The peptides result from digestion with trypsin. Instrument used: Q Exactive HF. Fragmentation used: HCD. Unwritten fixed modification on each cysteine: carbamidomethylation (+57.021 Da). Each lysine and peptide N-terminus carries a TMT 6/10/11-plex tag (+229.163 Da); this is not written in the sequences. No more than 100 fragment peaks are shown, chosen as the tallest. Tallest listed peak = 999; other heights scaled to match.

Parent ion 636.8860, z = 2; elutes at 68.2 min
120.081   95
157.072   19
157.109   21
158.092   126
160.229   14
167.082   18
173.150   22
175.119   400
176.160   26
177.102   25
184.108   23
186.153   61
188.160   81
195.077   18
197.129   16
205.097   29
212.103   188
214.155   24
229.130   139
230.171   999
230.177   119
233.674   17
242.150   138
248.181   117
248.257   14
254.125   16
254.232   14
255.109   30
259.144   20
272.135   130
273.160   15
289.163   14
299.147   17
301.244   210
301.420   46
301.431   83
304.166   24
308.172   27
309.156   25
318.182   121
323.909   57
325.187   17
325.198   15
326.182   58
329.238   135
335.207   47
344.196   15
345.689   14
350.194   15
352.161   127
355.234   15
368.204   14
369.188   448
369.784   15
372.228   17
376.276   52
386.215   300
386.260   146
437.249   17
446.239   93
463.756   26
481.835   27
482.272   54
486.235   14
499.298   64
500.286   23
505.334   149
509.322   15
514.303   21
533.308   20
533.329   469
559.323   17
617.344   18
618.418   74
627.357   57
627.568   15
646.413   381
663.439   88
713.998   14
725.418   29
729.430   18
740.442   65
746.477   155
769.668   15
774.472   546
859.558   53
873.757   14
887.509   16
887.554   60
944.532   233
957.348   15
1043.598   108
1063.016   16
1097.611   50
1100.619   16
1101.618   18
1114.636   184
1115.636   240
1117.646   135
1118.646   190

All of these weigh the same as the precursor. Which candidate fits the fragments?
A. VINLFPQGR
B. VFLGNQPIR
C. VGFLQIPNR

Candidate C, VGFLQIPNR. Counting the matched b and y ions gives 4 for A, 5 for B and 14 for C.

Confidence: very strong, 99%
Fragment assignments: {"tag ion": 230.171, "b5+": 774.472, "b3+": 533.329, "y3-NH3+": 369.188, "y1+": 175.119, "b4+": 646.413, "y3+": 386.215, "y8+": 944.532, "a1+": 301.244, "PN internal": 212.103, "a5+": 746.477, "a3+": 505.334, "b2+": 386.260, "LQ internal": 242.150, "b1+": 329.238, "y2-NH3+": 272.135, "y1-NH3+": 158.092, "GFL internal": 318.182, "Imm-F": 120.081, "GFLQ internal": 446.239, "a4+": 618.418, "y6+": 740.442, "y4+": 499.298, "b6+": 887.554, "y5+": 627.357, "y4-NH3+": 482.272, "a6+": 859.558, "GF internal": 205.097, "GF-CO internal": 177.102, "LQ-CO internal": 214.155, "PN-CO internal": 184.108, "y1-H2O+": 157.109, "IPN internal": 325.187, "y7+": 887.509, "LQI internal": 355.234, "y3-H2O+": 368.204, "y2+": 289.163}